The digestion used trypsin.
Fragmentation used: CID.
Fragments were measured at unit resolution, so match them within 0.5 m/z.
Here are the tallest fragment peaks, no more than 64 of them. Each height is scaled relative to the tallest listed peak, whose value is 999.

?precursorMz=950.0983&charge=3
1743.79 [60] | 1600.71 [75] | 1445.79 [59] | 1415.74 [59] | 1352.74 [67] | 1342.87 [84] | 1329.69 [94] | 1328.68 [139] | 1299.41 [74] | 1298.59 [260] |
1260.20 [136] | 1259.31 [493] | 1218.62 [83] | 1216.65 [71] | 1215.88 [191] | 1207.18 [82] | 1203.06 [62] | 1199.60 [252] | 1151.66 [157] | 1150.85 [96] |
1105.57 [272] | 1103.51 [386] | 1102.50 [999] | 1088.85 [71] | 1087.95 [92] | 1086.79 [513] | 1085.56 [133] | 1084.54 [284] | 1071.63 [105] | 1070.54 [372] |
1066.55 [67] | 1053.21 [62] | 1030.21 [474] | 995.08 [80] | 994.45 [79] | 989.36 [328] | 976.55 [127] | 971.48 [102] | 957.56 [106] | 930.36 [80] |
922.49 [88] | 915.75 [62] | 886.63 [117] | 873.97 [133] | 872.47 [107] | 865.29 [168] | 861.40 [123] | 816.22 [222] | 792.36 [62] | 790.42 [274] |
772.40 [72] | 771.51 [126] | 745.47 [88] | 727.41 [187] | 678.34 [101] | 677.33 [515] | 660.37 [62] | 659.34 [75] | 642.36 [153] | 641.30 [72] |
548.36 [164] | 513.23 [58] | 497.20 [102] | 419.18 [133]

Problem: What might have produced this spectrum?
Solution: DYFATFDELPVFNAIEDAIEESGQQ (prob. 99%)

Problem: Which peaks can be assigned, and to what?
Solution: 419.18: y(4); 548.36: y(5); 677.33: y(6); 790.42: y(7); 861.40: y(8); 976.55: y(9); 1105.57: y(10); 1218.62: y(11); 497.20: b(4); 745.47: b(6); 989.36: b(8); 1102.50: b(9); 1199.60: b(10); 1298.59: b(11); 1445.79: b(12); 816.22: b(14)++; 1743.79: b(15); 872.47: b(15)++; 994.45: b(17)++; 1030.21: b(18)++; 1086.79: b(19)++; 1215.88: b(21)++; 1259.31: b(22)++; 659.34: y(6)-H2O; 1203.06: y(22)-H2O++; 727.41: b(6)-H2O; 971.48: b(8)-H2O; 1084.54: b(9)-H2O; 771.51: b(13)-H2O++; 1342.87: b(24)-H2O++; 678.34: y(6) M+1; 1085.56: b(9)-H2O M+1; 1103.51: b(9) M+1; 1299.41: b(11) M+1

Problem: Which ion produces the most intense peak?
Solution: m/z 1102.50, ion b(9), the first 9 residues (DYFATFDEL), charge 1+.

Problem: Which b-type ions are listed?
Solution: b4, b6, b8, b9, b10, b11, b12, b14, b15, b17, b18, b19, b21 and b22.

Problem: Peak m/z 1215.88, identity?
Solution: Peak m/z 1215.88 -> b(21)++: the first 21 residues (DYFATFDELPVFNAIEDAIEE), charge 2+.